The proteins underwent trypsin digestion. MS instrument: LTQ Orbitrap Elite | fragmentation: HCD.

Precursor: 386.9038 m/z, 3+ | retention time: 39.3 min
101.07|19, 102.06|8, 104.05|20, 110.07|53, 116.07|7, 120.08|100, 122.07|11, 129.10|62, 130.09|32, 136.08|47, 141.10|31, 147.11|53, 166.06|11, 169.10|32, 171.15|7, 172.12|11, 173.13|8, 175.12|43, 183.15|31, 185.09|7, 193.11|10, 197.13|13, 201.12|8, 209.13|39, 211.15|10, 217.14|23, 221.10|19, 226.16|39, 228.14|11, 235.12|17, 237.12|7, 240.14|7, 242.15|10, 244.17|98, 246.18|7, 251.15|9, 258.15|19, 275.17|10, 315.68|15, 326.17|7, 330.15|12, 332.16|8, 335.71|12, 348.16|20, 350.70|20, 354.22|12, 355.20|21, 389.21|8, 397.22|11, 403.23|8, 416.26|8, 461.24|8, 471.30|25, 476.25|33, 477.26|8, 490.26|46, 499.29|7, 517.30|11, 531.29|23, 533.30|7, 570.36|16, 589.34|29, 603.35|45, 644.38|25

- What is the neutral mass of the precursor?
  M = (m/z − 1.00728) × 3 = 1157.690 Da.

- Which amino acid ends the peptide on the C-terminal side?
  Lysine (K)

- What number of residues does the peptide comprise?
  It contains 10 residues.

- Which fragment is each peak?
  147.11: y1; 244.17: y2; 471.30: y4; 570.36: y5; 226.16: b2; 476.25: b4; 589.34: b5; 129.10: y1-H2O; 130.09: y1-NH3; 354.22: y3-H2O; 355.20: y3-NH3; 209.13: b2-NH3; 330.15: PSY-H2O internal; 348.16: PSY internal; 461.24: PSYL internal; 101.07: immonium Q; 136.08: immonium Y

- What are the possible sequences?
  KPSYLVVQPK 0.99

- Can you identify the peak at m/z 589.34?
  The identity of the m/z 589.34 peak is b5: the first 5 residues (KPSYL), charge 1+.

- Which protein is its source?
  protein disulfide-isomerase (PDI1, A0A1D8PR99), residues 222 to 231.

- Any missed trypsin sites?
  Zero.

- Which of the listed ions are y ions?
  y1, y2, y4 and y5.